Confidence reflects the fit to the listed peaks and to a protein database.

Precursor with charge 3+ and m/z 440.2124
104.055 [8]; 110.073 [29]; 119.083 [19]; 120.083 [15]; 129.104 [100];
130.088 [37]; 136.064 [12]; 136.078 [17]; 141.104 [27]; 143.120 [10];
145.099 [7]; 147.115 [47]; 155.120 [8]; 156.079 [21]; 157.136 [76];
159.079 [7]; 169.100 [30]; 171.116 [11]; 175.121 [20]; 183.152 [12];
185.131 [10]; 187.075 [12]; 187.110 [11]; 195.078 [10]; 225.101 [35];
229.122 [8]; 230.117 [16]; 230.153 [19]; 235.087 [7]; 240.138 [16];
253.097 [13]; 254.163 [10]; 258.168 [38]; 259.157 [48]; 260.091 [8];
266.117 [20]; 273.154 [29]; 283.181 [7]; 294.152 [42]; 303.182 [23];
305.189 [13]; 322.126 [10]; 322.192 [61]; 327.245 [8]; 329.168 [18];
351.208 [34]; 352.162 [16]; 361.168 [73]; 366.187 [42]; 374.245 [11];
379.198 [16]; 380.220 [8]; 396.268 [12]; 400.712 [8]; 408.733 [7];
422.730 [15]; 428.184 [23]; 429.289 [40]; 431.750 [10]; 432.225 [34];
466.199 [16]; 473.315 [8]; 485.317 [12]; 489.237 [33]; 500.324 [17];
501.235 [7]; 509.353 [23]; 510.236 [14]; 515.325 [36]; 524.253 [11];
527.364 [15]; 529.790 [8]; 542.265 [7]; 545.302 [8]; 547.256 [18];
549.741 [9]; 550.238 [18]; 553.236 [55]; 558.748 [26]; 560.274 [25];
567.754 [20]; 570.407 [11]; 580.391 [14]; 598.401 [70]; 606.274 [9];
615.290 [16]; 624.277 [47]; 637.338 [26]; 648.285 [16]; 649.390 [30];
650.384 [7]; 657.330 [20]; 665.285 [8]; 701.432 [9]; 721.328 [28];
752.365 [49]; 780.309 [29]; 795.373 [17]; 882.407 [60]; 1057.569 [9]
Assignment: ALN(+0.98)HSFTDEQR, 99%
Mods: deamidation on N3
Elemental formula: C55H83N17O21
Error: +15.5 ppm
Intensity explained: 18%
Bonds covered: 8 of 10
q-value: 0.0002
From protein: Coproporphyrin III ferrochelatase (hemH, A0A2X0R689)
Location: 162-172
Neutral mass: 1317.615 Da
Order not fixed by the main ion series: A1-L2, F6-T7
Peak identities:
- 157.136: a2
- 882.407: y7
- 432.225: y3
- 110.073: immonium H
- 558.748: y9-H2O(2+)
- 303.182: y2
- 175.121: y1
- 567.754: y9(2+)
- 547.256: y4
- 795.373: y6
- 615.290: y10-H2O(2+)
- 120.083: immonium F
- 510.236: y8(2+)
- 524.253: b5
- 185.131: b2
- 501.235: y8-H2O(2+)

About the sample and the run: Experimental condition: material: bacterial cells; medium: meat simulation medium; time: exponential growth phase. Proteins were digested with trypsin. Fragmentation by HCD; spectra measured on Q Exactive HF-X.